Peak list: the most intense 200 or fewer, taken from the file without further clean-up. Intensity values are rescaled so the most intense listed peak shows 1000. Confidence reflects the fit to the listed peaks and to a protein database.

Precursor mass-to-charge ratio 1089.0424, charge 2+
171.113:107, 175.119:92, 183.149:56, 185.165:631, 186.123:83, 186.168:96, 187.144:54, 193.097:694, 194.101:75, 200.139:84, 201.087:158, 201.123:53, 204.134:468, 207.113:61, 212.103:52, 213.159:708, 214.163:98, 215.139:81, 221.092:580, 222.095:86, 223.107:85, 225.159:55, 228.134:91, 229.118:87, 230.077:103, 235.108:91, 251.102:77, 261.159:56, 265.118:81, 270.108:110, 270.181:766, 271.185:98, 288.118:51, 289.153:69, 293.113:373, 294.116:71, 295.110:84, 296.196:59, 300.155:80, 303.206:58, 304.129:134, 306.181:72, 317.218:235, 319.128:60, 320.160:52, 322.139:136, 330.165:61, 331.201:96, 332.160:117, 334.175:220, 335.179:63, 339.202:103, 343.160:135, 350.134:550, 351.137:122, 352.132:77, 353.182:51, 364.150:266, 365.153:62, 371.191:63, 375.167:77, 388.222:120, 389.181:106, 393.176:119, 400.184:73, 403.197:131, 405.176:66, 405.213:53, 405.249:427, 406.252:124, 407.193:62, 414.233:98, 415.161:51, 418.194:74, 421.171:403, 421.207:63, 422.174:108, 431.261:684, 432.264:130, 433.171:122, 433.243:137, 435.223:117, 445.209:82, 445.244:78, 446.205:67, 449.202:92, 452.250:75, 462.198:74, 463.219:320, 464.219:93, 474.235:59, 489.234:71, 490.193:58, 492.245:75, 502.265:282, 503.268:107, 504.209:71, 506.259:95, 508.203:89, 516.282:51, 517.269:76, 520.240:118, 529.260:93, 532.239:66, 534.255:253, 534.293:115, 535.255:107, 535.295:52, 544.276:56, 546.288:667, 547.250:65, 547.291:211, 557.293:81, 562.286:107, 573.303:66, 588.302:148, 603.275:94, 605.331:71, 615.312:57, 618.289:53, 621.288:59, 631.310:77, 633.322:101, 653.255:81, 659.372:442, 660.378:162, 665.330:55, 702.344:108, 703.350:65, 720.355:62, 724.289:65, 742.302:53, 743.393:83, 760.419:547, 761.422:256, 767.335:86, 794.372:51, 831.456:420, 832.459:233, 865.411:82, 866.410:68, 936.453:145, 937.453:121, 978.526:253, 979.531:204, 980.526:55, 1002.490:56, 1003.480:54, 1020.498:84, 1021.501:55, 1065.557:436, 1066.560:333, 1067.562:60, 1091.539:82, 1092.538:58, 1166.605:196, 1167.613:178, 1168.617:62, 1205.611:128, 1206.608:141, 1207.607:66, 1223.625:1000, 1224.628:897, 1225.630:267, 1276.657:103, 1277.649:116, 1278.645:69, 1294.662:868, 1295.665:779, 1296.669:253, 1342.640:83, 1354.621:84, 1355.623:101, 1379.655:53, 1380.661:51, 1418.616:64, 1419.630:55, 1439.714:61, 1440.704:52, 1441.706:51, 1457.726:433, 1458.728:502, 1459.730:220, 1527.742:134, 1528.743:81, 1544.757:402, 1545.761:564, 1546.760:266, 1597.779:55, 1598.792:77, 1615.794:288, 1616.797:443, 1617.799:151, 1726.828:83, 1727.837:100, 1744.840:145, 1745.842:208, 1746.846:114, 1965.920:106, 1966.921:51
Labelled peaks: 204.134 [y2+], 317.218 [y3+], 431.261 [y4+], 546.288 [y5+], 659.372 [y6+], 760.419 [y7+], 831.456 [y8+], 978.526 [y9+], 1065.557 [y10+], 1166.605 [y11+], 1223.625 [y12+], 1294.662 [y13+], 1457.726 [y14+], 1544.757 [y15+], 1615.794 [y16+], 1744.840 [y17+], 213.159 [b2+], 270.181 [b3+], 433.243 [b4+], 562.286 [b5+], 633.322 [b6+], 720.355 [b7+], 186.123 [y2-H2O+], 414.233 [y4-NH3+], 529.260 [y5-NH3+], 743.393 [y7-NH3+], 1205.611 [y12-H2O+], 1206.608 [y12-NH3+], 1276.657 [y13-H2O+], 1439.714 [y14-H2O+], 1527.742 [y15-NH3+], 1597.779 [y16-H2O+], 1726.828 [y17-H2O+], 544.276 [b5-H2O+], 615.312 [b6-H2O+], 702.344 [b7-H2O+], 865.411 [b8-H2O+], 936.453 [b9-H2O+], 185.165 [a2+], 405.249 [a4+], 534.293 [a5+], 605.331 [a6+], 171.113 [internal-LG], 187.144 [internal-TL-CO], 193.097 [internal-GY-CO], 200.139 [internal-NL-CO], 201.087 [internal-EA], 201.123 [internal-LD-CO], 207.113 [internal-YA-CO], 215.139 [internal-TL], 221.092 [internal-GY], 223.107 [internal-SY-CO], 228.134 [internal-NL], 229.118 [internal-LD], 230.077 [internal-DN], 235.108 [internal-YA], 251.102 [internal-SY], 265.118 [internal-YE-CO], 270.108 [internal-EAS-H2O], 288.118 [internal-EAS], 293.113 [internal-YE], 304.129 [internal-ASY-H2O], 320.160 [internal-FAT], 322.139 [internal-ASY], 330.165 [internal-TLD], 334.175 [internal-LGY], 343.160 [internal-LDN], 350.134 [internal-GYE], 364.150 [internal-YEA], 393.176 [internal-ASYA], 400.184 [internal-DNLG], 407.193 [internal-TSFA], 421.171 [internal-GYEA], 463.219 [internal-LGYE], 186.168 [a2+ isotope], 194.101 [internal-GY-CO isotope], 214.163 [b2+ isotope], 222.095 [internal-GY isotope], 271.185 [b3+ isotope], 294.116 [internal-YE isotope], 335.179 [internal-LGY isotope], 351.137 [internal-GYE isotope], 365.153 [internal-YEA isotope], 406.252 [a4+ isotope], 422.174 [internal-GYEA isotope], 432.264 [y4+ isotope], 464.219 [internal-LGYE isotope], 535.295 [a5+ isotope], 547.291 [y5+ isotope], 660.378 [y6+ isotope], 703.350 [b7-H2O+ isotope], 761.422 [y7+ isotope], 832.459 [y8+ isotope], 866.410 [b8-H2O+ isotope], 937.453 [b9-H2O+ isotope], 979.531 [y9+ isotope], 1066.560 [y10+ isotope], 1067.562 [y10+ 2nd isotope], 1167.613 [y11+ isotope], 1168.617 [y11+ 2nd isotope], 1207.607 [y12-NH3+ isotope], 1224.628 [y12+ isotope], 1225.630 [y12+ 2nd isotope], 1295.665 [y13+ isotope], 1296.669 [y13+ 2nd isotope], 1458.728 [y14+ isotope], 1459.730 [y14+ 2nd isotope], 1528.743 [y15-NH3+ isotope], 1545.761 [y15+ isotope], 1546.760 [y15+ 2nd isotope], 1598.792 [y16-H2O+ isotope], 1616.797 [y16+ isotope], 1617.799 [y16+ 2nd isotope], 1727.837 [y17-H2O+ isotope], 1745.842 [y17+ isotope], 1746.846 [y17+ 2nd isotope]
Peptide matches:
* VLGYEASYAGTSFATLDNLGK: confident
Formula: C98H149N23O33
Calculated mass: 2176.0688 Da
Error: +0.7 ppm
Share of listed intensity explained: 79%
Cleavages seen: 18 of 20
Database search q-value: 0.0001
Species: Coprothermobacter proteolyticus
Neutral mass: 2176.070 Da
Order not shown by the fragments: V1-L2, G20-K21

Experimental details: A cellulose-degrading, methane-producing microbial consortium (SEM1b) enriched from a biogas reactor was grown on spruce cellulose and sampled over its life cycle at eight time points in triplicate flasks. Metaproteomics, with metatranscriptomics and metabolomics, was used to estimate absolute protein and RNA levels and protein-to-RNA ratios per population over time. Recorded for this sample: organism: SEM1b microbial consortium (Ruminiclostridium thermocellum, Coprothermobacter proteolyticus, Methanothermobacter thermautotrophicus and others); material: cells from culture; medium: spruce cellulose medium; time: 18 h. The peptides come from proteins digested with trypsin. Fragment spectra were generated by HCD and measured on Q Exactive.